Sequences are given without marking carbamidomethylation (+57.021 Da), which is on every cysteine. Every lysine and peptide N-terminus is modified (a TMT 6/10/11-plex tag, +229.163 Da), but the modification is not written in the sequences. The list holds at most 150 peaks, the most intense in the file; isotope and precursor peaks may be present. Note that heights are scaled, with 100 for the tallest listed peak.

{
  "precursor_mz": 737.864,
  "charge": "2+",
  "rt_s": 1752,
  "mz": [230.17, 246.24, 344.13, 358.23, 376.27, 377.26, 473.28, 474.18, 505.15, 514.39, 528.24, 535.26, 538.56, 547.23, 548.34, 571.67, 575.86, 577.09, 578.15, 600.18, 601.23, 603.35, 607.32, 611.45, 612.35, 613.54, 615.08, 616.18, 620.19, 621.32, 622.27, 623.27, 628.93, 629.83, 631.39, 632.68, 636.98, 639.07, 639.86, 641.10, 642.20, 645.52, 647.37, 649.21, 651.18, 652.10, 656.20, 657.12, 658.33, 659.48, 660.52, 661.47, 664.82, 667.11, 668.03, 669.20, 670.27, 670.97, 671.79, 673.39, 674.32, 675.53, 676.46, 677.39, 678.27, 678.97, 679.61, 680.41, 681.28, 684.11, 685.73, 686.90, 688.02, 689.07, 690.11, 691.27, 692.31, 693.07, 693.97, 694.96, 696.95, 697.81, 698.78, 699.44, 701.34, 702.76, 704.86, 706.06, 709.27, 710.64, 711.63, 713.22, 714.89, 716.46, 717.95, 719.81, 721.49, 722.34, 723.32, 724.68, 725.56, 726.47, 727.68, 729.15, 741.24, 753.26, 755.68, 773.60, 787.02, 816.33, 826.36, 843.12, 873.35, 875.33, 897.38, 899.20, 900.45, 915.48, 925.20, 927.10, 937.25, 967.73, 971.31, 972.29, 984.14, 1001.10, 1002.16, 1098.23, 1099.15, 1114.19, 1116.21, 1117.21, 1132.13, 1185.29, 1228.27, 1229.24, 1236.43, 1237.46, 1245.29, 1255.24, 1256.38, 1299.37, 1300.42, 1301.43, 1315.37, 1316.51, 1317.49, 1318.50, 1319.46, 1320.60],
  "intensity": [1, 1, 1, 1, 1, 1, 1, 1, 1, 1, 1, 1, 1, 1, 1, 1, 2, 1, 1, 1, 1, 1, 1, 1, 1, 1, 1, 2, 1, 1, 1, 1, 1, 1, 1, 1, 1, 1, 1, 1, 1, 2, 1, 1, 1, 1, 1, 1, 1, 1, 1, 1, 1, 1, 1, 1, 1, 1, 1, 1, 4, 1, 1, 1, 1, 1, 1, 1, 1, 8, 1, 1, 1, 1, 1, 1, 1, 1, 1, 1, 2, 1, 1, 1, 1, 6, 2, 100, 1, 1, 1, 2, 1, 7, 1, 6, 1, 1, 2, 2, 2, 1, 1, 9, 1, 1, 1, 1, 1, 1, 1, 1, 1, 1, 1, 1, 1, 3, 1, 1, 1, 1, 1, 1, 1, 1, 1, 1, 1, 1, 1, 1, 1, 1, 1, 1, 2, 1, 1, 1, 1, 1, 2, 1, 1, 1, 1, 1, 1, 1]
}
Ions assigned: 716.46: y6-H2O | 729.15: parent-H2O 2+ | 1300.42: b9 | 1301.43: b9 isotope
Top hit: M(+15.99)NSYPYLADR - tentative
Precursor neutral mass: 1473.713 Da

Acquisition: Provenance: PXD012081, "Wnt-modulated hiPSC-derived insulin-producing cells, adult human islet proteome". The sample material stems from Homo sapiens. Sample conditions: run type: fraction series; material: hiPSC-derived pancreatic endocrine cells and adult pancreatic islets (mixed in TMT pool); extract: basic pH reversed-phase peptide fraction. The protein sample was treated with trypsin for digestion. Note that the data were acquired on Orbitrap Fusion with CID fragmentation. Fragment masses are of low resolution, good to about 0.5 m/z.